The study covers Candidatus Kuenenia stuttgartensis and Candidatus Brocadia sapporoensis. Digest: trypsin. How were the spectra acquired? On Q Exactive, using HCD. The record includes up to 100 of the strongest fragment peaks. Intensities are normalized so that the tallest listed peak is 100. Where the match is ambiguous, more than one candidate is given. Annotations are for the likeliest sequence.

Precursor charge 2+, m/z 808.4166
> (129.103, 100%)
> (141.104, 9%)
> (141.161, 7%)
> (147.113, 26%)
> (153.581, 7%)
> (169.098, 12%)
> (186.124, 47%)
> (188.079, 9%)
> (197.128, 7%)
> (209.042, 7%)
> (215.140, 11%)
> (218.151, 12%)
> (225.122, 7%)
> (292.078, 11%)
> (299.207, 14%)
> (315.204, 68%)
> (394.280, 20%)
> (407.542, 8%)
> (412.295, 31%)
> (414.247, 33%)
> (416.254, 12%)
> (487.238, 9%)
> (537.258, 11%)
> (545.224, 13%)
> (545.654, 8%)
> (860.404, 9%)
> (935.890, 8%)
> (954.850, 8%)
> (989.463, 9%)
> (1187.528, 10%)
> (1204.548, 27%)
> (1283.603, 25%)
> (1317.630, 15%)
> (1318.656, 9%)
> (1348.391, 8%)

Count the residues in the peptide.
Residue count: 15.

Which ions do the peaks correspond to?
147.113 → y1 +K
218.151 → y2 +A
315.204 → y3 +P
416.254 → y4 +T
860.404 → y8
989.463 → y9 +E
1204.548 → y11 +NT
1317.630 → y12 +L
299.207 → b3 +IGK
412.295 → b4 +L
129.103 → y1-H2O
1187.528 → y11-NH3
394.280 → b4-H2O
141.104 → internal-PA-CO
169.098 → internal-PA
186.124 → internal-GK

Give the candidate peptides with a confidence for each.
IGKLNTEENNSTPAK [strong]